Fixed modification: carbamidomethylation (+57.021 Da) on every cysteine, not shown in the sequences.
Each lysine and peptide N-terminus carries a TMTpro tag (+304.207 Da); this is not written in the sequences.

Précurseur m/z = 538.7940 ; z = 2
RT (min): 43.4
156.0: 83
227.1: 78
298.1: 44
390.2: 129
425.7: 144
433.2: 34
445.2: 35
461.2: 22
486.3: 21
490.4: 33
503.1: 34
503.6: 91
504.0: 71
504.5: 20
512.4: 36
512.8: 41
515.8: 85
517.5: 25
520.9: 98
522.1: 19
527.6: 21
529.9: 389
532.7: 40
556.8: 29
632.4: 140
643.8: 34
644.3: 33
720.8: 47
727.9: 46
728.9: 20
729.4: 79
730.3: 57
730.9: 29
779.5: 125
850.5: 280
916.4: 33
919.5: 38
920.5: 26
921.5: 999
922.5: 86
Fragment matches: {"156.0": "y1+", "227.1": "y2+", "298.1": "y3+", "445.2": "y4+", "644.3": "y7+", "433.2": "b1+", "632.4": "b4+", "779.5": "b5+", "850.5": "b6+", "921.5": "b7+", "486.3": "b2-H2O+", "529.9": "p-H2O++", "922.5": "b7+ 13C"}
Match: QAGAFAAH - 0.99
Mods: only the fixed ones
Chemical formula: C42[13C]7H74N12[15N]2O13
Monoisotopic mass: 1075.5735 Da
Share of listed intensity explained: 64%
Bonds covered: 5 of 7
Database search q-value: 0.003
Protein: Large ribosomal subunit assembly factor BipA (bipA, A0A291QF95)
Termini: one end was not made by the enzyme

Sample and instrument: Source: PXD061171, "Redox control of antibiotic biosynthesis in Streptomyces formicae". The sample is from Streptomyces formicae. Experimental condition: material: whole-cell biomass; medium: SFM agar; time: 5 days growth. Peptides were produced with trypsin as the protease. Instrument and fragmentation method: Orbitrap Eclipse, CID. Fragments were measured at unit resolution, so match them within 0.5 m/z.